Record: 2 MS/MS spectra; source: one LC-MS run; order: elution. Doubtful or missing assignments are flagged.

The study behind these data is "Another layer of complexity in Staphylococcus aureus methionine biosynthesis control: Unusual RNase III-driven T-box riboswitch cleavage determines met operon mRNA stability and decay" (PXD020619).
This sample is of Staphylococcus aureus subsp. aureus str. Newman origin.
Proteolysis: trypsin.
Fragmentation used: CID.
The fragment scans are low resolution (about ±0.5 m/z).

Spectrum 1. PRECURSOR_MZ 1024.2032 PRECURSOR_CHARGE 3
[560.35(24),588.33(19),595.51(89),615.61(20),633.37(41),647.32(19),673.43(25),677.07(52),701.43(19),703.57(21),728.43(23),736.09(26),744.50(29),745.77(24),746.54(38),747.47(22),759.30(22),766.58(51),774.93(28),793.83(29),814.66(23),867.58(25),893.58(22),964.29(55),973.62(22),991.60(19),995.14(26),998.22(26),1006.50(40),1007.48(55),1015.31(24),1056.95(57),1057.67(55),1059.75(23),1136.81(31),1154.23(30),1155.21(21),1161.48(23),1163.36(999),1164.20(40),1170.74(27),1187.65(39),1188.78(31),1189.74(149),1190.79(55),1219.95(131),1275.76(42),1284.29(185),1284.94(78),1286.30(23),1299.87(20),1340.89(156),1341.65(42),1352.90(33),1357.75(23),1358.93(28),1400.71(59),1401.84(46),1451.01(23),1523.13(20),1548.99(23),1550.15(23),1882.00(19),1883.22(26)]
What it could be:
- VAGYIEIPDADIK(+8)EPVYPGPATPEQLNR(+10) (confidence 0.90)
Chemical formula: C126[13C]12H214N28[15N]6O44
Precursor error: +3.3 ppm
Bond coverage: 11 of 27
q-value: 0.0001
Organism: Staphylococcus aureus
Residues the ladder does not order: V1-A2, G3-Y4, P8-D11, I12-E14, P15-V16, P18-A21, P23-R28
Peak identities:
1163.36 → y21 2+
1284.29 → y23 2+
1340.89 → y24 2+
1189.74 → y11
1219.95 → y22 2+
595.51 → y11 2+
964.29 → y17 2+
1190.79 → y11 isotope
677.07 → y12 2+
766.58 → y6
633.37 → b6
746.54 → b7
1352.90 → y12
774.93 → y14 2+
867.58 → y7
1451.01 → y26 2+
1548.99 → y14
728.43 → b7-H2O
1550.15 → y14 isotope
747.47 → b7 isotope
1882.00 → b17

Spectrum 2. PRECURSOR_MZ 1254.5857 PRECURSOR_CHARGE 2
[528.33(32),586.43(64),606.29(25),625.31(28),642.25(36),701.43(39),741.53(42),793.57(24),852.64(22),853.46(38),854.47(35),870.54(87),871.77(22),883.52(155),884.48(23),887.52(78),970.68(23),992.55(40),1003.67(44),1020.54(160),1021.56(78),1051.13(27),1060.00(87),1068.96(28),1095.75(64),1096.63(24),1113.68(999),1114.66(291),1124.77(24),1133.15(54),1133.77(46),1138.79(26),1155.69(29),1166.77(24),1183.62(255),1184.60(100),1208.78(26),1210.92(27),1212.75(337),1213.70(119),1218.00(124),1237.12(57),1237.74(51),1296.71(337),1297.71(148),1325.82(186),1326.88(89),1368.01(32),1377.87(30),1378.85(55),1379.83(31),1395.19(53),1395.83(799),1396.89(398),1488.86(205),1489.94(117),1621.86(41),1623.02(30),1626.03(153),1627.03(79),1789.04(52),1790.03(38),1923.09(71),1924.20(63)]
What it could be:
- (cam)-WFNTNYHYIVPEWDNVEPK (confidence 0.75)
Peak identities:
1113.68 → y9
1395.83 → b10
1396.89 → b10 isotope
1212.75 → y10
1296.71 → b9
1114.66 → y9 isotope
1183.62 → b8
1488.86 → y12
1325.82 → y11
1020.54 → b7
883.52 → b6
1626.03 → y13
1297.71 → b9 isotope
1213.70 → y10 isotope
1489.94 → y12 isotope
1184.60 → b8 isotope
1326.88 → y11 isotope
870.54 → y7-NH3
1627.03 → y13 isotope
887.52 → y7
1021.56 → b7 isotope
1923.09 → b14
1095.75 → y9-H2O
586.43 → y5
1924.20 → b14 isotope
1378.85 → b10-NH3
1789.04 → y14
1003.67 → b7-NH3
1621.86 → b12
992.55 → a7
701.43 → y6
1379.83 → b10-NH3 isotope
1623.02 → b12 isotope
1377.87 → b10-H2O
1155.69 → a8
606.29 → b4
884.48 → b6 isotope